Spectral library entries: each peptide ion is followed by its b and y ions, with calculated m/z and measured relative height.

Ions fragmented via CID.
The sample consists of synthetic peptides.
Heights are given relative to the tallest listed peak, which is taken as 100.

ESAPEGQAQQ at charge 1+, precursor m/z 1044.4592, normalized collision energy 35
385.172	1	b4
474.231	2	y4
514.214	2	b5
531.252	3	y5
699.294	8	b7
757.348	100	y7
770.332	10	b8
828.385	26	y8
898.390	29	b9

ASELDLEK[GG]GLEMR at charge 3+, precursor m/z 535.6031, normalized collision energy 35
159.076	5	b2
175.119	3	y1
274.647	3	y4 2+
288.119	9	b3
306.159	21	y2
401.203	11	b4
424.226	56	y6 2+
435.202	42	y3
488.748	18	y7 2+
500.751	22	b8 2+
516.230	20	b5
529.262	11	b9 2+
545.290	27	y8 2+
548.286	16	y4
585.804	7	b10 2+
602.803	58	y9 2+
605.308	53	y5
629.314	12	b6
650.325	11	b11 2+
659.345	95	y10 2+
715.845	12	b12 2+
723.867	100	y11 2+
758.357	18	b7
767.383	42	y12 2+
847.445	2	y6
1057.516	3	b9

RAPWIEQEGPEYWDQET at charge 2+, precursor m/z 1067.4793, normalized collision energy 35
377.167	2	y3
492.194	4	y4
511.278	11	b4
624.362	20	b5
678.273	11	y5
728.846	2	b12 2+
753.404	22	b6
821.886	5	b13 2+
841.336	16	y6
879.400	12	b14 2+
881.463	19	b7
943.429	39	b15 2+
970.379	2	y7
1007.950	100	b16 2+
1010.505	60	b8
1124.453	30	y9
1164.580	2	b10
1253.496	11	y10
1293.622	33	b11
1381.554	13	y11
1456.686	48	b12
1510.597	13	y12
1623.681	6	y13
1642.765	33	b13
1757.792	15	b14
1885.850	1	b15
1906.813	11	y15

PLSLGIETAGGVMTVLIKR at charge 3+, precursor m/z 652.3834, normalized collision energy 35
211.144	3	b2
298.176	4	b3
365.253	3	y6 2+
411.260	2	b4
416.298	3	y3
430.773	2	y7 2+
468.282	2	b5
508.818	2	y9 2+
529.382	5	y4
537.329	4	y10 2+
572.847	4	y11 2+
581.366	5	b6
623.371	9	y12 2+
628.450	4	y5
687.892	13	y13 2+
710.408	2	b7
729.498	6	y6
744.434	12	y14 2+
772.945	49	y15 2+
829.487	19	y16 2+
860.539	6	y7
873.003	100	y17 2+
929.545	13	y18 2+
996.536	2	b11
1016.628	1	y9
1073.650	4	y10
1095.604	2	b12